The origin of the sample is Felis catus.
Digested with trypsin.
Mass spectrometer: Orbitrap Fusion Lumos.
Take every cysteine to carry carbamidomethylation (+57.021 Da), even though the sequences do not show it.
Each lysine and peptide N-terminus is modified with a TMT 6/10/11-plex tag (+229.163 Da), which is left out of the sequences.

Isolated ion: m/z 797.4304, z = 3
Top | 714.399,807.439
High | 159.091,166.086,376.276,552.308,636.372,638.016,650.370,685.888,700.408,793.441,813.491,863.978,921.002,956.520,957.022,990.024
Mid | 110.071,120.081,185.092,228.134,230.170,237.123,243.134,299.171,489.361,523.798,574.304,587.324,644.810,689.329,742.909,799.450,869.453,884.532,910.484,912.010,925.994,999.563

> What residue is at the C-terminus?
F, that is, phenylalanine.

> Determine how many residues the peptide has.
It has 19 residues.

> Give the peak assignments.
166.086	y1
237.123	y2
574.304	b4
689.329	b5
523.798	b6 2+
552.308	b7 2+
650.370	b9 2+
685.888	b10 2+
714.399	b11 2+
807.439	b12 2+
863.978	b13 2+
921.002	b14 2+
956.520	b15 2+
228.134	int. LN
243.134	int. LE
299.171	int. LNA
120.081	imm. F
159.091	imm. W
230.170	cleaved tag
957.022	b15 2+ 13C

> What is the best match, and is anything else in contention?
GATDDKGPVAGWLNALEAF (very high)

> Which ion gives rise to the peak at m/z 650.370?
m/z 650.370, ion b9 2+, the first 9 residues (GATDDKGPV), charge 2+.